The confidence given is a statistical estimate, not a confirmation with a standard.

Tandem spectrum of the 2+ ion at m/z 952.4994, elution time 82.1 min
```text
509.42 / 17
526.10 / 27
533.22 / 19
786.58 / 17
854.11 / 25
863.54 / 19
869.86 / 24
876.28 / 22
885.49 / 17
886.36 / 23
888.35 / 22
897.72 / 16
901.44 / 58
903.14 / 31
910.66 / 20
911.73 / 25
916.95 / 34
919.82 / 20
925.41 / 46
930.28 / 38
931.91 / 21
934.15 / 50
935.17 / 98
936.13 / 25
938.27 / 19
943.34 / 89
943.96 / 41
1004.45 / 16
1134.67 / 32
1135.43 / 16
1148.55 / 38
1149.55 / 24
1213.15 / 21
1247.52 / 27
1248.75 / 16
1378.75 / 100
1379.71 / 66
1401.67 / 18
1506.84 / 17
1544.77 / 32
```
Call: DPGQQPFSFNIGLGSVIK [fairly high]
Modifications: none
Molecular formula: C87H134N22O26
Precursor mass error: +0.1 ppm
Share of listed intensity explained: 30%
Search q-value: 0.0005
Observed mass: 1902.984 Da
Peak annotations: 786.58 [y_8], 1134.67 [y_11 +SFN], 1378.75 [y_13 +PF], 1506.84 [y_14 +Q], 526.10 [b_5], 1004.45 [b_9], 1401.67 [b_13], 943.34 [parent-H2O^2], 1379.71 [y_13 isotope]

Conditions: The digesting enzyme was trypsin. Tandem mass spectra were obtained by CID. Fragment masses are of low resolution, good to about 0.5 m/z.